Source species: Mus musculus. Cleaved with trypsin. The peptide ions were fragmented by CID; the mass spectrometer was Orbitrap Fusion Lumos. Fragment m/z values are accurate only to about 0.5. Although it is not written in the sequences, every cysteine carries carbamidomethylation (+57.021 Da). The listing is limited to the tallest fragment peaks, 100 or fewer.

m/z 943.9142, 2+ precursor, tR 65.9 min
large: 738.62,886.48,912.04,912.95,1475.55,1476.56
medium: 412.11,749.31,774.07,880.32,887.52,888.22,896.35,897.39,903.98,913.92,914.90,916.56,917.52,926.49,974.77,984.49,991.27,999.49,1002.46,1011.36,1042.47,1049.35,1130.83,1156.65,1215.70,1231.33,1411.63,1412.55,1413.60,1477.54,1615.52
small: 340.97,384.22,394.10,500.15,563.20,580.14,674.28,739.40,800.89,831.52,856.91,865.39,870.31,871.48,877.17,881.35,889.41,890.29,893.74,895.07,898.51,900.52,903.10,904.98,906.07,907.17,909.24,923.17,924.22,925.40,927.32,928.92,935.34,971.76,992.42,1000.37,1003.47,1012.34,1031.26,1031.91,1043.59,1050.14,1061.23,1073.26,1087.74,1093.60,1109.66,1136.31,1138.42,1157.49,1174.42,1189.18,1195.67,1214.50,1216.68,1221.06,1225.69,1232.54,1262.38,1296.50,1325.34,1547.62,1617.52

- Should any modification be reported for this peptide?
  Yes, list oxidation on M7.

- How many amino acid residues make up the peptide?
  A total of 16 residues.

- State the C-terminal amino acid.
  It is arginine (R).

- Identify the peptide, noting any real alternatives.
  PGDAAPM[Oxidation]GYDFWYQPR
Confidence in the match: 90%
Next best: PGDAAP[Oxidation]MGYDFWYQPR, probability 5%
These differ only in where the modification sits.

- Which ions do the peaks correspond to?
  y4 563.20
y5 749.31
y6 896.35
y7 1011.36
y8 1174.42
y9 1231.33
y11 1475.55
y11(2+) 738.62
b4 340.97
b5 412.11
b10 991.27
b11 1138.42
b14 1615.52
y9-17 1214.50
y15-18(2+) 886.48
b5-18 394.10
a5 384.22
a12 1296.50
y6 isotope 897.39
b10 isotope 992.42
y7 isotope 1012.34
y11 isotope 1476.56

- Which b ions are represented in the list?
  b4, b5, b10, b11 and b14.

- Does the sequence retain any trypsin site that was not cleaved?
  The peptide contains none.